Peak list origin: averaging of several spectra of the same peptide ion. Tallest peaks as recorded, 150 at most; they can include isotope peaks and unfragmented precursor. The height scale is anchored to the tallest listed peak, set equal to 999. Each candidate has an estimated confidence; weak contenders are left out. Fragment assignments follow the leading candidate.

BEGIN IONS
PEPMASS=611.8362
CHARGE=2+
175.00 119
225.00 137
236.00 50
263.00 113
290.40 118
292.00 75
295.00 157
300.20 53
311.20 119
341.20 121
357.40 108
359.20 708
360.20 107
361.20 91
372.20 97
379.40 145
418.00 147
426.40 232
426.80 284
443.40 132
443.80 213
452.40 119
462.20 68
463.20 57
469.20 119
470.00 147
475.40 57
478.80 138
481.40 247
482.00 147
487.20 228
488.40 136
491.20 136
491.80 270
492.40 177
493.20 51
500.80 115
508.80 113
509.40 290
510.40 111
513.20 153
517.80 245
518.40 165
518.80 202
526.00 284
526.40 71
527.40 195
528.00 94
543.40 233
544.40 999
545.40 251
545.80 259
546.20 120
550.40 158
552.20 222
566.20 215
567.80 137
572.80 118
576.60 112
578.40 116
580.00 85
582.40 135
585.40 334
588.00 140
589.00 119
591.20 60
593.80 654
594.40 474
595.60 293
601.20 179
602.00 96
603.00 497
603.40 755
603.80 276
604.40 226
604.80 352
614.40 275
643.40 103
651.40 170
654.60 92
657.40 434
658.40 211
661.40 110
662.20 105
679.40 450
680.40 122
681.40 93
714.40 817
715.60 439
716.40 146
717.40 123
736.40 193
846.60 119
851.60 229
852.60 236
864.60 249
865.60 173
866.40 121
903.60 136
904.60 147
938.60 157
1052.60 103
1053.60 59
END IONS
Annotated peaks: 359.20: y3 | 487.20: y4 | 544.40: y5 | 657.40: y6 | 714.40: y7 | 851.60: y8 | 426.40: y8(2+) | 938.60: y9 | 470.00: y9(2+) | 1052.60: y10 | 372.20: b4 | 509.40: b5 | 679.40: b7 | 736.40: b8 | 864.60: b9 | 341.20: y3-18 | 526.40: y5-18 | 491.20: b5-18 | 661.40: b7-18 | 603.00: precursor-18(2+) | 360.20: y3 13C | 510.40: b5 13C | 545.40: y5 13C | 658.40: y6 13C | 680.40: b7 13C | 715.60: y7 13C | 865.60: b9 13C | 1053.60: y10 13C
Interpretation: AVNSHGIGKPSR - 0.99
Chemical formula: C51H87N19O16
Calculated monoisotopic mass: 1221.6578 Da
Residues whose order the peaks leave open: A1-V2, P10-R12

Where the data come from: Organism(s): Danio rerio. Which fragmentation method? CID. Low-resolution MS/MS; allow 0.5 m/z on fragment masses.